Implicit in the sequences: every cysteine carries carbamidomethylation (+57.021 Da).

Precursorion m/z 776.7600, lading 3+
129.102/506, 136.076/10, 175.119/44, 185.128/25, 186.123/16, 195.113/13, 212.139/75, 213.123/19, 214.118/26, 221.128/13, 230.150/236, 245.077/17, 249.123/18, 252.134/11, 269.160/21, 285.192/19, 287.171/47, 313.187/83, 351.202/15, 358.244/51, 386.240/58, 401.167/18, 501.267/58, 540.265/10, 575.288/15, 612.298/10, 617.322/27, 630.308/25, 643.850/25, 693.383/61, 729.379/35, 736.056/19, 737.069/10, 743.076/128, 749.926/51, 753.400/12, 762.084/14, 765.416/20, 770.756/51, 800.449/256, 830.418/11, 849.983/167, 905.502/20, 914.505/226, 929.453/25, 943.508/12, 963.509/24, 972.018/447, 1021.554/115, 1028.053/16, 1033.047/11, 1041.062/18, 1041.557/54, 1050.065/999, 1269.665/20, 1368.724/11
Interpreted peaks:
y1	175.119
internal KG	186.123
b2-H2O	212.139
b2-NH3	213.123
internal VN	214.118
b2	230.150
internal DE	245.077
b3-H2O	269.160
internal KGV	285.192
b3	287.171
a4	358.244
b4	386.240
internal GVDE	401.167
b5	501.267
y5	575.288
b6-H2O	612.298
b6	630.308
y11 2+	643.850
y12 2+	693.383
b7	729.379
y20 3+	743.076
y13 2+	749.926
prec-H2O 3+	770.756
y14 2+	800.449
b8	830.418
y15 2+	849.983
y16-H2O 2+	905.502
y16 2+	914.505
y8-NH3	929.453
b9	943.508
y17-NH3 2+	963.509
y17 2+	972.018
y18 2+	1021.554
y19-H2O 2+	1041.062
y9-H2O	1041.557
y19 2+	1050.065
y11-NH3	1269.665
y12-NH3	1368.724
Top hit: TKGVDEVTIVNILTNRSNAQR
ID confidence: secure
Next best: none close
Molecular formula: C97H170N32O34; Calculated monoisotopic mass: 2327.2557 Da; Precursor error: +1.1 ppm; Share of listed intensity explained: 81%; Bonds covered: 12 of 20; Protein: Annexin A2 (ANXA2, P07355); Precursor neutral mass: 2327.258 Da; Order taken from the database: N11-R16, S17-Q20

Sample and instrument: The sample under study is from Homo sapiens. The protease used was trypsin. Peptide fragmentation: HCD.